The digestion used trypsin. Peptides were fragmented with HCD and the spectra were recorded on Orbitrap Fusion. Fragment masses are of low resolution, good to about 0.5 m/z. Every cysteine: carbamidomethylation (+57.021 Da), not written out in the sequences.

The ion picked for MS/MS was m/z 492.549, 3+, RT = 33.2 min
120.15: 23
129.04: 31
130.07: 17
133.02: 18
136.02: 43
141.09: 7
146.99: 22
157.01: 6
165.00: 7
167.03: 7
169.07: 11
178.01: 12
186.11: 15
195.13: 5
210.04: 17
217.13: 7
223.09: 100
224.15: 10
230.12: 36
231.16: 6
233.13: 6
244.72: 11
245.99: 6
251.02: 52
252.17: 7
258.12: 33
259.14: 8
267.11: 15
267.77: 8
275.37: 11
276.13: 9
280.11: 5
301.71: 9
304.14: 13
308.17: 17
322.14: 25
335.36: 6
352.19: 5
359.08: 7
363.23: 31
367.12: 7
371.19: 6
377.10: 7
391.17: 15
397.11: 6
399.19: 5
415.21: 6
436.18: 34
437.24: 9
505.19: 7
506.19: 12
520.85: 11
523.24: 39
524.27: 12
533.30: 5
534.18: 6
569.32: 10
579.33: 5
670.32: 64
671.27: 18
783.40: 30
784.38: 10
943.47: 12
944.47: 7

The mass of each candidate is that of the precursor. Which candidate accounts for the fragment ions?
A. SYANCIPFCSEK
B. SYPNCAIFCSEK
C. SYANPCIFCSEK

Choice C (SYANPCIFCSEK).

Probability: 0.99
Peaks accounted for: y1 146.99; y2 276.13; y3 363.23; y4 523.24; y5 670.32; y6 783.40; y7 943.47; y8++ 520.85; b2 251.02; b3 322.14; b4 436.18; b5 533.30; b5++ 267.11; y1-H2O 129.04; y4-NH3 506.19; b2-H2O 233.13; b3-H2O 304.14; a2 223.09; imm(F) 120.15; imm(Y) 136.02; b4 M+1 437.24; y4 M+1 524.27; y5 M+1 671.27; y6 M+1 784.38; y7 M+1 944.47